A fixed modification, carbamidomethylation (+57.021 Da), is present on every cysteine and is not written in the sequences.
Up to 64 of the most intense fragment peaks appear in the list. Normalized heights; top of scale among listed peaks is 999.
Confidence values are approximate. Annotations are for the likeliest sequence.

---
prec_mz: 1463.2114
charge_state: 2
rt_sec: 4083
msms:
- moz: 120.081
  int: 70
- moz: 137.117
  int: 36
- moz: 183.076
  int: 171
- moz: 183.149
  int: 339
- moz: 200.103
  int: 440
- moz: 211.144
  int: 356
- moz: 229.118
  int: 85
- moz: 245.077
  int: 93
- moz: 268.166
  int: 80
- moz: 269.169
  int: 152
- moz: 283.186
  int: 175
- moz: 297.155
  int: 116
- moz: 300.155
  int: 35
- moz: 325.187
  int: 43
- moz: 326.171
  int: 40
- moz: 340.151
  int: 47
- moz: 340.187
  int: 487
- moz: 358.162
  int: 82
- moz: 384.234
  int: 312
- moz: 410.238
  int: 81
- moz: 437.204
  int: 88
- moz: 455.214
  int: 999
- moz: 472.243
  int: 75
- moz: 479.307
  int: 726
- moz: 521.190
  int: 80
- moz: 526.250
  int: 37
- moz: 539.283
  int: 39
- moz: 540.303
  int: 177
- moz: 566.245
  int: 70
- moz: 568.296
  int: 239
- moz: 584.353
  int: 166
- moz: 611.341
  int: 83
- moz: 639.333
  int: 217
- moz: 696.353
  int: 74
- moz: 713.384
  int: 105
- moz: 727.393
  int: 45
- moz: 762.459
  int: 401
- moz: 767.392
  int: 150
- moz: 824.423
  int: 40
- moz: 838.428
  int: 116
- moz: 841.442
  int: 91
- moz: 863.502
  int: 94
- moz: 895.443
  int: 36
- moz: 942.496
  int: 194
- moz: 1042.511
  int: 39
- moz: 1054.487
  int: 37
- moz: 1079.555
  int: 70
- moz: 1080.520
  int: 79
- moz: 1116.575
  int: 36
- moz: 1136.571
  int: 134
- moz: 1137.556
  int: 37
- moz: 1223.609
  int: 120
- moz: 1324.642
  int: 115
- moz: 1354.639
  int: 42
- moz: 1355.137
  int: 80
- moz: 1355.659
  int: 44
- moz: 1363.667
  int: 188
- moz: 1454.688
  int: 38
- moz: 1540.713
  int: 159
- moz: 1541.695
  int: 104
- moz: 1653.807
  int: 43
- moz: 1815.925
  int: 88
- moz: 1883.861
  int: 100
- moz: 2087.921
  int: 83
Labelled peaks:
283.186  y3 +AGK[+8.0142]
384.234  y4 +T
584.353  y6 +SL
713.384  y7 +E
841.442  y8 +Q
942.496  y9 +T
1079.555  y10 +H
1136.571  y11 +G
1223.609  y12 +S
1324.642  y13 +T
1540.713  y15 +SE
1653.807  y16 +L
1363.667  y26^2+
200.103  b2 +AQ
297.155  b3 +P
410.238  b4 +L
539.283  b5 +E
767.392  b7 +DL
838.428  b8 +A
895.443  b9 +G
1042.511  b10 +F
137.117  y1-H2O
479.307  y5-H2O
696.353  y7-NH3
824.423  y8-NH3
1354.639  y26-H2O^2+
1355.137  y26-NH3^2+
183.076  b2-NH3
1454.688  p-NH3^2+
183.149  internal PL-CO
211.144  internal PL
229.118  internal DL
245.077  internal ED
300.155  internal DLA
340.151  internal LED-H2O
340.187  internal PLE
358.162  internal LED
455.214  internal PLED
568.296  internal PLEDL
639.333  internal PLEDLA
120.081  imm F
Hits:
- AQPLEDLAGFTELSETSGHTQESLTAGK[+8.0142] 0.99
Elemental formula: C118[13C]6H197N31[15N]2O48
Calculated monoisotopic mass: 2924.4131 Da
Intensity explained: 78%
Cleavages seen: 20 of 27
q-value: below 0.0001
Protein: Proliferation marker protein Ki-67 (MKI67, P46013)
Taxon: Homo sapiens
Observed mass: 2924.408 Da
Stretches of unproven order: A1-Q2, D6-L7, T11-E12, S14-E15, S23-L24, A26-K28

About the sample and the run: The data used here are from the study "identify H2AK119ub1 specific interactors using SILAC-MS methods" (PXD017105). Taxon: Homo sapiens. The study seeks nuclear proteins that bind specifically to nucleosomes carrying H2A lysine 119 monoubiquitination. Immobilised unmodified H2A or H2AK119ub1 mononucleosomes were incubated with SILAC light or heavy 293T nuclear extracts, and the pull-downs were combined and analysed in forward and label-swapped reverse experiments, each in duplicate. SILAC-labelled 293T nuclear extract; pull-down with biotinylated H2A or H2AK119ub1 mononucleosomes on streptavidin beads; light and heavy eluates combined, in-gel digested; nano-LC-MS/MS on Easy nLC 1000 with Q Exactive. The digesting enzyme was trypsin. The peptide ions were fragmented by HCD; the mass spectrometer was Q Exactive.